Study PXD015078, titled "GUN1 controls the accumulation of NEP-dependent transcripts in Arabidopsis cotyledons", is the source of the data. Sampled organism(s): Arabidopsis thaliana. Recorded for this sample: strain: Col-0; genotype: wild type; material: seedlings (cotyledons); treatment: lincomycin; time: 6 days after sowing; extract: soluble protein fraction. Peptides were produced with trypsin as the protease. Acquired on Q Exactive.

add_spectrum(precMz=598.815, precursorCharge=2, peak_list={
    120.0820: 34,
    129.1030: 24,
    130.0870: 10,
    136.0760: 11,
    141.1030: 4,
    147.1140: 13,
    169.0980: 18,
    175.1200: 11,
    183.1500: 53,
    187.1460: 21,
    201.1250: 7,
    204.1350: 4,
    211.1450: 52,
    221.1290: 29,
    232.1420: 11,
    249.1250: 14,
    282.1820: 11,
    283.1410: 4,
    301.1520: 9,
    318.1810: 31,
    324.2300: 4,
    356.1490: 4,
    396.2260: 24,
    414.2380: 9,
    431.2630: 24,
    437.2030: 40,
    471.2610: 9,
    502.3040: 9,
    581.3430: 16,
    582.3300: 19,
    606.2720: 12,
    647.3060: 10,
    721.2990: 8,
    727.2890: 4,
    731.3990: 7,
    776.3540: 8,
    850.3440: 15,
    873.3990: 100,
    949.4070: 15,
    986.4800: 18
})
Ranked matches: {"LPLPEEQNEK": "very high, 99%"}
Mods: none | Elemental formula: C52H85N13O19 | Monoisotopic mass: 1195.6085 Da | Explained intensity: 47% | Cleavages seen: 5 of 9 | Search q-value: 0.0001 | Precursor neutral mass: 1195.615 Da | Order not shown by the fragments: L1-P2, E6-E9
What each peak is: 147.11 is y1, 647.31 is y5, 776.35 is y6, 873.40 is y7, 437.20 is y7²⁺, 986.48 is y8, 211.15 is b2, 324.23 is b3, 129.10 is y1-H2O, 130.09 is y1-NH3, 183.15 is a2, 356.15 is internal PEE, 727.29 is internal PEEQNE